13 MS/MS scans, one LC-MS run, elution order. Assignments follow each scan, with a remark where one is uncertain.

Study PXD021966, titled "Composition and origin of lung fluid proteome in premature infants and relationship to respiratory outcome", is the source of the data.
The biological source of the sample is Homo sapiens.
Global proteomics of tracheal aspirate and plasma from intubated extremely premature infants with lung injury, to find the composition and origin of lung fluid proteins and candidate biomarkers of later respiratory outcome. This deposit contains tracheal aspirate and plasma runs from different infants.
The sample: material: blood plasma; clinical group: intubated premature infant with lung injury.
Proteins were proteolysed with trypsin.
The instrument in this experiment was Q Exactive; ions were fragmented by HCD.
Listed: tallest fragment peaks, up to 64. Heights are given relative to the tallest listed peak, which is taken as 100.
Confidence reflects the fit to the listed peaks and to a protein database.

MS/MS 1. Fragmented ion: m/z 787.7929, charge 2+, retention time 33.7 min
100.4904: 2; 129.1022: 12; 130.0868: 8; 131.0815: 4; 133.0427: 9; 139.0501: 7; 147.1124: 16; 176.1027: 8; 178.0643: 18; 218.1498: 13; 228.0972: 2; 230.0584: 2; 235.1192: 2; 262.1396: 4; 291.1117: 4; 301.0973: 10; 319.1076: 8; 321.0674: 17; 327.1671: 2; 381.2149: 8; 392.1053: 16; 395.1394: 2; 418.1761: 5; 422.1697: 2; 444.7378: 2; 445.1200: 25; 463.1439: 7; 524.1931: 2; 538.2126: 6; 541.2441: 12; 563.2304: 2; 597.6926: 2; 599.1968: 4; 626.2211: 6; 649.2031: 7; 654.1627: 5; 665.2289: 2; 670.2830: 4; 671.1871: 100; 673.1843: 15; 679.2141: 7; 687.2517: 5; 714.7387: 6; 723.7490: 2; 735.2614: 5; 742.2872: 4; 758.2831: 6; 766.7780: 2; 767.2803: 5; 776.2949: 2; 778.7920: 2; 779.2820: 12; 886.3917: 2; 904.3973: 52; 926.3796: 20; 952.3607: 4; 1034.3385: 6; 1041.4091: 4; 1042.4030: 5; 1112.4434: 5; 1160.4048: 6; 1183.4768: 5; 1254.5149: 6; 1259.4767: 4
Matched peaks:
147.1124 → y1 +K
218.1498 → y2 +A
381.2149 → y3 +Y
541.2441 → y4 +C[Carbamidomethyl]
670.2830 → y5 +E
904.3973 → y7 +PH
1041.4091 → y8 +D[Cation:Na]
1112.4434 → y9 +A
1183.4768 → y10 +A
1254.5149 → y11 +A
321.0674 → b2 +C[Carbamidomethyl]C[Carbamidomethyl]
392.1053 → b3 +A
463.1439 → b4 +A
671.1871 → b6 +AD[Cation:Na]
1034.3385 → b9 +PHE
597.6926 → b10++ +C[Carbamidomethyl]
679.2141 → b11++ +Y
714.7387 → b12++ +A
129.1022 → y1-H2O
130.0868 → y1-NH3
886.3917 → y7-H2O
133.0427 → a1
778.7920 → parent-H2O++
779.2820 → parent-NH3++
235.1192 → int(PH)
395.1394 → int(C[Carbamidomethyl]YA)
524.1931 → int(PHEC[Carbamidomethyl])
687.2517 → int(PHEC[Carbamidomethyl]Y)
Ranking: {"C[Carbamidomethyl]C[Carbamidomethyl]AAADPHEC[Carbamidomethyl]YAK, carrying a sodium ion in place of a proton (+21.982 Da) at an undetermined site": "90%"}
Observed mass: 1573.571 Da

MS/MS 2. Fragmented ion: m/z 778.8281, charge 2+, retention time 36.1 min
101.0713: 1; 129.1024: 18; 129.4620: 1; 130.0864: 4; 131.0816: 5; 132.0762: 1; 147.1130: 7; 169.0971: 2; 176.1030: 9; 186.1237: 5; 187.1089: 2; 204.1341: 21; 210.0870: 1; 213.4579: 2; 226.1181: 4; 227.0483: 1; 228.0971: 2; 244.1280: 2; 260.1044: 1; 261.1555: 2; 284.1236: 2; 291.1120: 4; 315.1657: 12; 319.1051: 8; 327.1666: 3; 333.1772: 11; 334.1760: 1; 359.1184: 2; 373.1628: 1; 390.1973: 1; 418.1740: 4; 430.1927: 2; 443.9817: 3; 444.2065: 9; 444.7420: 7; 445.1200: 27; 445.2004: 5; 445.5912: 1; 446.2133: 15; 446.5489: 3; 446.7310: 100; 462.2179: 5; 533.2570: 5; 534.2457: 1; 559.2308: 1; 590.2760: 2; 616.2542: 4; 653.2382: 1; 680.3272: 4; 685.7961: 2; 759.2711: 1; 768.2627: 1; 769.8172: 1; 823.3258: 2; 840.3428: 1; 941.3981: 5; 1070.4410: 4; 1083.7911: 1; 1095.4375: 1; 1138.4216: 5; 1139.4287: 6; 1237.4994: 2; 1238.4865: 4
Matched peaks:
147.1130 → y1 +K
204.1341 → y2 +G
333.1772 → y3 +E
462.2179 → y4 +E
533.2570 → y5 +A
680.3272 → y6 +F
840.3428 → y7 +C[Carbamidomethyl]
941.3981 → y8 +T
1070.4410 → y9 +E
359.1184 → b3 +[Carbamidomethyl]-ADD
616.2542 → b5 +KE
1095.4375 → b9
129.1024 → y1-H2O
130.0864 → y1-NH3
186.1237 → y2-H2O
187.1089 → y2-NH3
315.1657 → y3-H2O
444.2065 → y4-H2O
823.3258 → y7-NH3
101.0713 → a1
769.8172 → parent-H2O++
Ranking: {"[Carbamidomethyl]-ADDKETC[Carbamidomethyl]FAEEGK": "60%", "ADD[Carbamidomethyl]KETC[Carbamidomethyl]FAEEGK": "10%"}
Observed mass: 1555.642 Da

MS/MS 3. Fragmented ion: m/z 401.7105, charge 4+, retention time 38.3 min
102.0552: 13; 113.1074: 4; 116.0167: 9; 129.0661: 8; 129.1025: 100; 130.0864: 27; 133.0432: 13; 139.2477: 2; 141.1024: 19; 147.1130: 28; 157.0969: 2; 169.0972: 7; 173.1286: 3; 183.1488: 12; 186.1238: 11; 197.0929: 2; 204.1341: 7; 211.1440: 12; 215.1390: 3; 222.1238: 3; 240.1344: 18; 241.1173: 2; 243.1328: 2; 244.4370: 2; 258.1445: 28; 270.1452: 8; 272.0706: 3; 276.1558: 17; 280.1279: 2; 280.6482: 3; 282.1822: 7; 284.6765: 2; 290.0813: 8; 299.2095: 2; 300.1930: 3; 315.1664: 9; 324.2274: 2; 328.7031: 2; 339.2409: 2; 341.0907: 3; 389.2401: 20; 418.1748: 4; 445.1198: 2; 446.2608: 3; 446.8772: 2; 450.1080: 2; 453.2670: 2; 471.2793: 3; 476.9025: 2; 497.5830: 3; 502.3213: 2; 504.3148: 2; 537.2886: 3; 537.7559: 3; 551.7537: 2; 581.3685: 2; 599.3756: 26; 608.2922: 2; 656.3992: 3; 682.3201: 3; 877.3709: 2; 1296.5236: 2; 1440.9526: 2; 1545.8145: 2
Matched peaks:
147.1130 → y1 +K
276.1558 → y2 +E
389.2401 → y3 +L
502.3213 → y4 +L
599.3756 → y5 +P
300.1930 → y5++
299.2095 → b2 +[Carbamidomethyl]-LK
877.3709 → b6
551.7537 → b8++ +KP
608.2922 → b9++ +L
129.1025 → y1-H2O
130.0864 → y1-NH3
258.1445 → y2-H2O
581.3685 → y5-H2O
282.1822 → b2-NH3
141.1024 → b2-H2O++
324.2274 → int(PLL)
339.2409 → int(KPL)
418.1748 → int(KEC[Carbamidomethyl])
102.0552 → imm(E)
133.0432 → imm(C(cam))
Ranking: {"[Carbamidomethyl]-LKEC[Carbamidomethyl]C[Carbamidomethyl]EKPLLEK": "70%"}
Observed mass: 1602.813 Da

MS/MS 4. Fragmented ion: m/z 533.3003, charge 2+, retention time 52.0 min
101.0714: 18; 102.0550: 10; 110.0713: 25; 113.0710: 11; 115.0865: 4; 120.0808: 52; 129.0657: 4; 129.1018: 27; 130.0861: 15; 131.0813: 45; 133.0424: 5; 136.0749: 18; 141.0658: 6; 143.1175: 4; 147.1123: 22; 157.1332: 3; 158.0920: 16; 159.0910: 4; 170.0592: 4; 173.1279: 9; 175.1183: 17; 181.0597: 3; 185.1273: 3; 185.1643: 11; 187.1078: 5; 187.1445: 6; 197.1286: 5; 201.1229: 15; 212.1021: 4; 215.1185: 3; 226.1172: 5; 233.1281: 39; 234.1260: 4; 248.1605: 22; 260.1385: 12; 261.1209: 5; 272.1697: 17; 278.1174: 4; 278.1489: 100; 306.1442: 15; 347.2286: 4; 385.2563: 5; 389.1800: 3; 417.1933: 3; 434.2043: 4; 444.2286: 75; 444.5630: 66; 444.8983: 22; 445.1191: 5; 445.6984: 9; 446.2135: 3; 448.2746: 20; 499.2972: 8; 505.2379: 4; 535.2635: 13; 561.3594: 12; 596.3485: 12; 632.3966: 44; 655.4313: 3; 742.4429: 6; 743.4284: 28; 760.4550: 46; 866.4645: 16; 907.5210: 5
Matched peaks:
147.1123 → y1 +K
248.1605 → y2 +T
347.2286 → y3 +V
448.2746 → y4 +T
561.3594 → y5 +I
632.3966 → y6 +A
760.4550 → y7 +Q
907.5210 → y8 +F
306.1442 → b2 +[Carbamidomethyl]-TF
434.2043 → b3 +Q
505.2379 → b4 +A
129.1018 → y1-H2O
130.0861 → y1-NH3
742.4429 → y7-H2O
743.4284 → y7-NH3
131.0813 → a1
278.1489 → a2
157.1332 → int(AI-CO)
173.1279 → int(TV-CO)
185.1273 → int(AI)
201.1229 → int(TV)
101.0714 → imm(Q)
120.0808 → imm(F)
Ranking: {"[Carbamidomethyl]-TFQAITVTK": "70%"}
Observed mass: 1064.586 Da

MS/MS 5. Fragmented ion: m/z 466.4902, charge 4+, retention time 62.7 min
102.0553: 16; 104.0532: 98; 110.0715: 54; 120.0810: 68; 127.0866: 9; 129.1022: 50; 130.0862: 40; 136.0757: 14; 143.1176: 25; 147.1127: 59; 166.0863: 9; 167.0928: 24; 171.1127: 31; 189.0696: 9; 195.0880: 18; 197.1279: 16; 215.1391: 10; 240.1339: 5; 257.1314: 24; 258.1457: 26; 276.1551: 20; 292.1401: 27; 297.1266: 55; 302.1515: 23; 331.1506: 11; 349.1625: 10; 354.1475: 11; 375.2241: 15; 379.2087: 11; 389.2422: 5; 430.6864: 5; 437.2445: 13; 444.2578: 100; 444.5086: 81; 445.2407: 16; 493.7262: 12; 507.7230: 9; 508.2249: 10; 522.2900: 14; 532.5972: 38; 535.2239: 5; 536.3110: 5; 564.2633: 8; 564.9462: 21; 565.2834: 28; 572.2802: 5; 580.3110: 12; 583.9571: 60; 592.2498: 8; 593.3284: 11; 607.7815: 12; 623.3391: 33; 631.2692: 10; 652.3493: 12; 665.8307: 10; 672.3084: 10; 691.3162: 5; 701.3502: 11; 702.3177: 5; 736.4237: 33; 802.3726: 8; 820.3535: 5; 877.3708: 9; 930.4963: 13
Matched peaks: none made
Ranking: none found
Observed mass: 1861.932 Da

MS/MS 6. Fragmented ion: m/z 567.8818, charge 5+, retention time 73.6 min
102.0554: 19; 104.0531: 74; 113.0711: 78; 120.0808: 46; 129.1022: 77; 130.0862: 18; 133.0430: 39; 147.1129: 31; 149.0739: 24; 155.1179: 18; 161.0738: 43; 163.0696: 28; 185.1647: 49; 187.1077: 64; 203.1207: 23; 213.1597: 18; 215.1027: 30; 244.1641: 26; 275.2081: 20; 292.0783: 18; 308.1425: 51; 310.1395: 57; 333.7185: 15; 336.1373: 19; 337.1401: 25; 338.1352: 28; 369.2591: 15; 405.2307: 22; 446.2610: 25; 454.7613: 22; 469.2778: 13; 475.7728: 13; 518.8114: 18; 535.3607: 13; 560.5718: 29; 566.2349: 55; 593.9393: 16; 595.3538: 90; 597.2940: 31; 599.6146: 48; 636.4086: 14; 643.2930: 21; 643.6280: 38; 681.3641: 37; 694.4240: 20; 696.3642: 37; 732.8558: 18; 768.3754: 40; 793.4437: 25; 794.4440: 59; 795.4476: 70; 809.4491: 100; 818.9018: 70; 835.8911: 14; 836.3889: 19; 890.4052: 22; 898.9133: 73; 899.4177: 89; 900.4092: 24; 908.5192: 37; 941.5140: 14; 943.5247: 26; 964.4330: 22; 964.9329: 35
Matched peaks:
147.1129 → y1 +K
275.2081 → y2 +K
535.3607 → y4 +FL
636.4086 → y5 +T
732.8558 → y11++
768.3754 → y12++ +A
818.9018 → y13++ +T
898.9133 → y14++ +C[Carbamidomethyl]
599.6146 → y14+++
964.4330 → y15++ +M
643.2930 → y15+++
213.1597 → b2 +LV
369.2591 → b3 +R
595.3538 → b5 +PE
694.4240 → b6 +V
809.4491 → b7 +D
405.2307 → b7++
908.5192 → b8 +V
454.7613 → b8++
129.1022 → y1-H2O
130.0862 → y1-NH3
890.4052 → y14-NH3++
185.1647 → a2
102.0554 → imm(E)
104.0531 → imm(M)
120.0808 → imm(F)
133.0430 → imm(C(cam))
643.6280 → y15+++ isotope
899.4177 → y14++ isotope
964.9329 → y15++ isotope
Ranking: {"LVRPEVDVMC[Carbamidomethyl]TAFH[Carbamidomethyl]DNEETFLKK": "45%", "LVRPEVDVMC[Carbamidomethyl]TAFHDNEE[Carbamidomethyl]TFLKK": "10%", "LVRPEVDVMC[Carbamidomethyl]TAFHDNE[Carbamidomethyl]ETFLKK": "10%", "LVRPEVDVMC[Carbamidomethyl]TAFHD[Carbamidomethyl]NEETFLKK": "5%"}
Observed mass: 2834.373 Da

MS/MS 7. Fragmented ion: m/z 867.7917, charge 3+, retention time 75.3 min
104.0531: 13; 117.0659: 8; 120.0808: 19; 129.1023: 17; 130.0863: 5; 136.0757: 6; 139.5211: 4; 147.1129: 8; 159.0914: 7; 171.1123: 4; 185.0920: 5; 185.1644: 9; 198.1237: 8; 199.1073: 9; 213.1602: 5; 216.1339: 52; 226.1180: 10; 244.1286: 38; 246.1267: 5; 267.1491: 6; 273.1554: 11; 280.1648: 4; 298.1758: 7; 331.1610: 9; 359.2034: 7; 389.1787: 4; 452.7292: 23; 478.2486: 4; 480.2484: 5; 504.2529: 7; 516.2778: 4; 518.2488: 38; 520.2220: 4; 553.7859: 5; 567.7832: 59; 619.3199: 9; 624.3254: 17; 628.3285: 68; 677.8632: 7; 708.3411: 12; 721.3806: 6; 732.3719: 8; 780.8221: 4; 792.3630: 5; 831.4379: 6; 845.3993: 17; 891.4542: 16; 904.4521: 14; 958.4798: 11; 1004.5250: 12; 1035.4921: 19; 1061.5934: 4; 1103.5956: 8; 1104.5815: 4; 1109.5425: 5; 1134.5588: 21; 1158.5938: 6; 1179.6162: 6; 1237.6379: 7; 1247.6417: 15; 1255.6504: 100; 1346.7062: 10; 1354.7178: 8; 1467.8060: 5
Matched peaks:
1354.7178 → y11
677.8632 → y11++
958.4798 → y16-NH3++
104.0531 → imm(M)
120.0808 → imm(F)
159.0914 → imm(W)
Ranking: {"IIGGQKAKMGN[Deamidated]FPWQVFTNIHGR with an M+1 precursor": "25%", "IIGGQKAKMGNFPWQVFTNIHGR with an M+2 precursor": "10%", "IIGGQ[Deamidated]KAKMGNFPWQVFTNIHGR with an M+1 precursor": "5%"}
Observed mass: 2600.353 Da (M+1 peak)

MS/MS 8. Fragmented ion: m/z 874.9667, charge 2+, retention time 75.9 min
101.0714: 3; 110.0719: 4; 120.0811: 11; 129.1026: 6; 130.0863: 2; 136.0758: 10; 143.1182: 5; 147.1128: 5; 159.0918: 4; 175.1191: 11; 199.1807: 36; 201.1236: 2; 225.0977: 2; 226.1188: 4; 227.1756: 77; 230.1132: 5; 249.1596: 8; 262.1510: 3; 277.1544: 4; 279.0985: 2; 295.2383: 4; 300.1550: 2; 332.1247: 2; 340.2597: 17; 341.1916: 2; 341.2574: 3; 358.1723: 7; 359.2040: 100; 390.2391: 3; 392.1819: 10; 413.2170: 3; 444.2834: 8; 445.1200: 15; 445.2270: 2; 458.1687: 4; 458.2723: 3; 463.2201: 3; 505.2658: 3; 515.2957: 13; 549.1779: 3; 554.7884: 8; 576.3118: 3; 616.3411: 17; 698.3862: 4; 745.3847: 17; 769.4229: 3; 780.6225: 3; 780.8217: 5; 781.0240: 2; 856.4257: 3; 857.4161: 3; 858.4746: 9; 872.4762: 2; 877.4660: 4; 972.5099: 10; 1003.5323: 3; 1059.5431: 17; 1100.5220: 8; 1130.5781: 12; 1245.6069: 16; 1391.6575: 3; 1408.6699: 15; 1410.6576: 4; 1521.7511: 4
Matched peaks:
175.1191 → y1 +R
262.1510 → y2 +S
359.2040 → y3 +P
458.2723 → y4 +V
515.2957 → y5 +G
616.3411 → y6 +T
745.3847 → y7 +E
858.4746 → y8 +L
972.5099 → y9 +N
1059.5431 → y10 +S
1130.5781 → y11 +A
1245.6069 → y12 +D
1408.6699 → y13 +Y
1521.7511 → y14 +I
227.1756 → b2 +LL
340.2597 → b3 +I
341.1916 → y3-H2O
199.1807 → a2
249.1596 → int(IY-CO)
277.1544 → int(IY)
279.0985 → int(YD)
390.2391 → int(LIY)
392.1819 → int(IYD)
463.2201 → int(IYDA)
505.2658 → int(LIYD)
136.0758 → imm(Y)
Ranking: {"LLIYDASNLETGVPSR with an M+1 precursor": "90%"}
Modified residues: none
Monoisotopic mass: 1746.9152 Da
Share of listed intensity explained: 72%
Observed mass: 1747.919 Da (M+1 peak)

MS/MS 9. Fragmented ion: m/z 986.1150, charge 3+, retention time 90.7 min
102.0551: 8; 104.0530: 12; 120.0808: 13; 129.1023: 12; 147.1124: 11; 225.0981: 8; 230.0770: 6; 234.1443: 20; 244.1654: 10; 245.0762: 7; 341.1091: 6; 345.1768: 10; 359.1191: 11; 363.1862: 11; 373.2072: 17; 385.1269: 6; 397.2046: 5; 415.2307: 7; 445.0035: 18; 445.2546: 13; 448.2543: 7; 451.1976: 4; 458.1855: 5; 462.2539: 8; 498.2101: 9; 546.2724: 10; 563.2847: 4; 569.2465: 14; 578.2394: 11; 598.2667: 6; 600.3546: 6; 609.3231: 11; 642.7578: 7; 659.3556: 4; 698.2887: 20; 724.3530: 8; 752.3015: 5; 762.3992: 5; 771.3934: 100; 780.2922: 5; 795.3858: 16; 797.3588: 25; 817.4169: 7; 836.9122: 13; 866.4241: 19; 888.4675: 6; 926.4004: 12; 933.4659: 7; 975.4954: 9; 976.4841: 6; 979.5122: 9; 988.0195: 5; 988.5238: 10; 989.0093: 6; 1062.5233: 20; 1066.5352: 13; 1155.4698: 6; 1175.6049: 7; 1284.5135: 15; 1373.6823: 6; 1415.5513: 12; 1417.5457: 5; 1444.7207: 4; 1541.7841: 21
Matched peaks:
147.1124 → y1 +K
234.1443 → y2 +S
363.1862 → y3 +E
462.2539 → y4 +V
609.3231 → y5 +F
724.3530 → y6 +D
795.3858 → y7 +A
866.4241 → y8 +A
979.5122 → y9 +L
1066.5352 → y10 +S
1373.6823 → y13 +D[Dehydrated]LP
1444.7207 → y14 +A
1541.7841 → y15 +P
771.3934 → y15++
836.9122 → y16++ +M
225.0981 → b2 +SH
385.1269 → b3 +C[Carbamidomethyl]
498.2101 → b4 +I
569.2465 → b5 +A
698.2887 → b6 +E
797.3588 → b7 +V
926.4004 → b8 +E
1155.4698 → b10 +ND
578.2394 → b10++
1284.5135 → b11 +E
642.7578 → b11++
1415.5513 → b12 +M
129.1023 → y1-H2O
345.1768 → y3-H2O
230.0770 → int(ND)
245.0762 → int(DE)
341.1091 → int(END-H2O)
359.1191 → int(END)
458.1855 → int(VEND)
563.2847 → int(PAD[Dehydrated]LPS)
102.0551 → imm(E)
104.0530 → imm(M)
120.0808 → imm(F)
Ranking: {"SHC[Carbamidomethyl]IAEVENDEMPAD[Dehydrated]LPSLAADFVESK": "85%"}
Modified residues: carbamidomethylation on C3 and dehydration on D15
Monoisotopic mass: 2955.3266 Da
Share of listed intensity explained: 71%
Observed mass: 2955.323 Da

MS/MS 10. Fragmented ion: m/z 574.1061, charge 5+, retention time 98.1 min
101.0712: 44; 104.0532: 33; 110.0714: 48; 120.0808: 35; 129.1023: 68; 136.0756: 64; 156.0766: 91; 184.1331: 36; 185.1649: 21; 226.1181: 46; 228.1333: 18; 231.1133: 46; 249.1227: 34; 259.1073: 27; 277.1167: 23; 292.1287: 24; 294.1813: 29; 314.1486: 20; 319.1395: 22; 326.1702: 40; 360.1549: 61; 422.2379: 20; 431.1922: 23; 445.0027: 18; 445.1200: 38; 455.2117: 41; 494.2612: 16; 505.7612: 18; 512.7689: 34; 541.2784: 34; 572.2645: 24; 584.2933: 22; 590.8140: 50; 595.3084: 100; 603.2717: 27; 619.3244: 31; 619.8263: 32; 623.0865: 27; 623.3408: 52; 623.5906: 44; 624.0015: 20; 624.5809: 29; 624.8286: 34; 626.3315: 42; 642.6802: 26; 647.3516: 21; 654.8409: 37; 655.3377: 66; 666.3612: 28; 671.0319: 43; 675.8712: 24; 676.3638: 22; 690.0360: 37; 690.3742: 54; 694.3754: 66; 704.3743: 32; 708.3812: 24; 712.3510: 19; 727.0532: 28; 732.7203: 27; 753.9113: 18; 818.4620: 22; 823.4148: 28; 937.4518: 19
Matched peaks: none made
Ranking: no peptide assigned
Observed mass: 2865.494 Da

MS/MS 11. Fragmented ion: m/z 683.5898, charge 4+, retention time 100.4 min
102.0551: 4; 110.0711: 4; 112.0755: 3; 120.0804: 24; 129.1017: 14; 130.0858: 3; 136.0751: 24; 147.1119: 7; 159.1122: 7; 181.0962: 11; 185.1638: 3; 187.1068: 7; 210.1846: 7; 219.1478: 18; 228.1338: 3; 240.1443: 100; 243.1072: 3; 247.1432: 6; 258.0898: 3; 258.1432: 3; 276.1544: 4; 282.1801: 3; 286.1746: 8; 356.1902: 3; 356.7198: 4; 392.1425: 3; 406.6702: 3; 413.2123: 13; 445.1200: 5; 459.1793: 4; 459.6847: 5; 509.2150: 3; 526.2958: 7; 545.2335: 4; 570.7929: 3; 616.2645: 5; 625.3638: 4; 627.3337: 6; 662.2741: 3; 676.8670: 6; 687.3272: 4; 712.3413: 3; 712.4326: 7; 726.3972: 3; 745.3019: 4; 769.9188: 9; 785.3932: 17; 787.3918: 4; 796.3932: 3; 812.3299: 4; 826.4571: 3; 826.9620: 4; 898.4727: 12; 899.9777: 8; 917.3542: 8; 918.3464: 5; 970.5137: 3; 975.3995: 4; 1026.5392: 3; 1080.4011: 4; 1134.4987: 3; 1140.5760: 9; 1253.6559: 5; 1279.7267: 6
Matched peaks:
147.1119 → y1 +K
276.1544 → y2 +E
413.2123 → y3 +H
526.2958 → y4 +L
625.3638 → y5 +V
785.3932 → y6 +C[Carbamidomethyl]
898.4727 → y7 +L
1026.5392 → y8 +Q
1140.5760 → y9 +N
570.7929 → y9++
1253.6559 → y10 +L
627.3337 → y10++
676.8670 → y11++ +V
726.3972 → y12++ +V
769.9188 → y13++ +S
826.4571 → y14++ +L
545.2335 → b4
616.2645 → b5 +A
745.3019 → b6 +E
917.3542 → b7 +D[Carbamidomethyl]
459.1793 → b7++
129.1017 → y1-H2O
130.0858 → y1-NH3
258.1432 → y2-H2O
286.1746 → int(SVV)
356.1902 → int(LNQ)
102.0551 → imm(E)
110.0711 → imm(H)
136.0751 → imm(Y)
826.9620 → y14++ isotope
Ranking: {"RMPC[Carbamidomethyl]AED[Carbamidomethyl]YLSVVLNQLC[Carbamidomethyl]VLHEK": "65%", "RMPC[Carbamidomethyl]AE[Carbamidomethyl]DYLSVVLNQLC[Carbamidomethyl]VLHEK": "10%"}
Observed mass: 2730.330 Da

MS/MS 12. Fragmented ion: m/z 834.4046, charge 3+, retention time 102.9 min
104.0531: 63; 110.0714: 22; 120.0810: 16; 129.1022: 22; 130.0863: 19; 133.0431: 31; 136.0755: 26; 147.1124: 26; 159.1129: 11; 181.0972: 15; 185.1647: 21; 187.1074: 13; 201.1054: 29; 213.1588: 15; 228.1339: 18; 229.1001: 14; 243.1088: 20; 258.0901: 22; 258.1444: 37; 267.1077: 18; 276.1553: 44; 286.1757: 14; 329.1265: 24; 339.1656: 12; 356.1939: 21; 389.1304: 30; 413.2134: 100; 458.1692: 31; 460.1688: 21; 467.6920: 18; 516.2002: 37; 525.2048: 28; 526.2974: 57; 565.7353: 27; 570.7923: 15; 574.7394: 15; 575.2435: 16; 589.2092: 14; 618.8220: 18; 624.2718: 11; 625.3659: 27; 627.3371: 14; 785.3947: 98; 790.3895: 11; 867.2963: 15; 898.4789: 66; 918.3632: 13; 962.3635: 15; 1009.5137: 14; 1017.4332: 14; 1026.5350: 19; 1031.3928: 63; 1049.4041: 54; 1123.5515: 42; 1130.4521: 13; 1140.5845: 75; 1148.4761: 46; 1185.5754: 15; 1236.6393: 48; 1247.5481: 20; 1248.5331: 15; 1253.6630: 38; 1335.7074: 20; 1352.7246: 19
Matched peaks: none made
Ranking: unidentified
Observed mass: 2500.192 Da

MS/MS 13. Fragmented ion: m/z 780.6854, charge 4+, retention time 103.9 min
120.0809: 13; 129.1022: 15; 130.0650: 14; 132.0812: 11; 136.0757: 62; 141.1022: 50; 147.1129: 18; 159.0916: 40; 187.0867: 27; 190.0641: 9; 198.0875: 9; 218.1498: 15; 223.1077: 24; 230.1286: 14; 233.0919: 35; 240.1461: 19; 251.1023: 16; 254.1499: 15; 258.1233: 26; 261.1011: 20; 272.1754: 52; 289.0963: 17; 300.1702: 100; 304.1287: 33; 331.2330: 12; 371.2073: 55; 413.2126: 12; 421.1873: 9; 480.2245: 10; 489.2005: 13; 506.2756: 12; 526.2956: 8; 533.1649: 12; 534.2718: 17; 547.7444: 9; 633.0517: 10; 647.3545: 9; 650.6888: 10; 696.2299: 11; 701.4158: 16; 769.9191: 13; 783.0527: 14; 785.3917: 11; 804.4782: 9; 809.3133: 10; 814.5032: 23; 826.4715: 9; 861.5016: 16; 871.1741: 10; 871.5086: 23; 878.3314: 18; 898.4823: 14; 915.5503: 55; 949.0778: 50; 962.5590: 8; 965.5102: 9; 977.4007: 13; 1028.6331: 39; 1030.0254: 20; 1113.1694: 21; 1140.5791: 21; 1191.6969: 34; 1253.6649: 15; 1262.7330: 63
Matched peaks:
147.1129 → y1 +K
861.5016 → y7
962.5590 → y8 +T
949.0778 → y16++
633.0517 → y16+++
1113.1694 → y19++ +TNL
804.4782 → y21+++ +SV
871.1741 → y23+++ +AE
251.1023 → b2 +YS
129.1022 → y1-H2O
233.0919 → b2-H2O
304.1287 → b3-H2O
223.1077 → a2
136.0757 → imm(Y)
159.0916 → imm(W)
871.5086 → y23+++ isotope
Ranking: {"YSAWAESVTNLPQVIKQKLTPLYELVK with an M+1 precursor": "90%"}
Modified residues: none
Monoisotopic mass: 3117.7114 Da
Share of listed intensity explained: 28%
Observed mass: 3118.712 Da (M+1 peak)